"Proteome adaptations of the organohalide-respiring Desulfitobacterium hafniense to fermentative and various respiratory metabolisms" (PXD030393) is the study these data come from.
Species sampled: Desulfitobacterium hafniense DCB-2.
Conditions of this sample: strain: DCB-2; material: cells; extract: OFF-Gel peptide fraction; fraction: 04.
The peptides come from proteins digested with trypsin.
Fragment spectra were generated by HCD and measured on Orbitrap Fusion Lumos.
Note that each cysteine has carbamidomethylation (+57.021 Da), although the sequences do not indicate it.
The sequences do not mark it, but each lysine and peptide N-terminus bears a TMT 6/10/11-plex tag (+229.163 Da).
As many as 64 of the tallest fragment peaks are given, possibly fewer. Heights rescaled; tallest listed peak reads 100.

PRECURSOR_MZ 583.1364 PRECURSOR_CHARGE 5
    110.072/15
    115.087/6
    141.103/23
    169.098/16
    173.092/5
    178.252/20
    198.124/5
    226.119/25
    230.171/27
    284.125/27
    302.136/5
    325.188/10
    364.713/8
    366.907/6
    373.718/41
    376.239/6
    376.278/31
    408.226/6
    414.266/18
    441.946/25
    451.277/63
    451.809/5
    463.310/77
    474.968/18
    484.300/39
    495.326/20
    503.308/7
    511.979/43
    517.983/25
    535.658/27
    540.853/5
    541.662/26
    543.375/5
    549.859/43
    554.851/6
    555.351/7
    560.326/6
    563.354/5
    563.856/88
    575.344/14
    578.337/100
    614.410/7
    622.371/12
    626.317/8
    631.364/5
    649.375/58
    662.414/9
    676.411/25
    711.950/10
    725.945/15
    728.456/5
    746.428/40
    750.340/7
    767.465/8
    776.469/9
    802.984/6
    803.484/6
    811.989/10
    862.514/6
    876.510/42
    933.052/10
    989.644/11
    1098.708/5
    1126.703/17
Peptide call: KLTTSHPQVTAELVSDPADSK 99%
Precursor error: +6.4 ppm | Intensity explained: 77% | Cleavages seen: 14 of 20 | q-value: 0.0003 | Specificity: one end was not made by the enzyme
Explained peaks: 110.072 is H immonium, 141.103 is internal-PA-CO, 169.098 is internal-PA, 173.092 is internal-TA, 198.124 is internal-PQ-CO, 226.119 is internal-PQ, 230.171 is whole tag, 284.125 is internal-DPA, 302.136 is internal-TAE, 325.188 is y4²⁺, 364.713 is y5-H2O²⁺, 373.718 is y5²⁺, 376.239 is b6³⁺, 376.278 is y1, 451.277 is b8³⁺, 451.809 is b4²⁺, 463.310 is y2, 484.300 is b9³⁺, 495.326 is b5²⁺, 517.983 is b10³⁺, 541.662 is b11³⁺, 554.851 is b6-H2O²⁺, 555.351 is b6-H2O²⁺ M+1, 560.326 is y3-H2O, 563.856 is b6²⁺, 578.337 is y3, 622.371 is b13³⁺, 626.317 is internal-PQVTAE, 631.364 is y4-H2O, 649.375 is y4, 676.411 is b8²⁺, 725.945 is b9²⁺, 746.428 is y5, 767.465 is b10-H2O²⁺, 776.469 is b10²⁺, 802.984 is b11-H2O²⁺, 803.484 is b11-H2O²⁺ M+1, 811.989 is b11²⁺, 876.510 is b12²⁺, 933.052 is b13²⁺, 989.644 is b5, 1098.708 is a6, 1126.703 is b6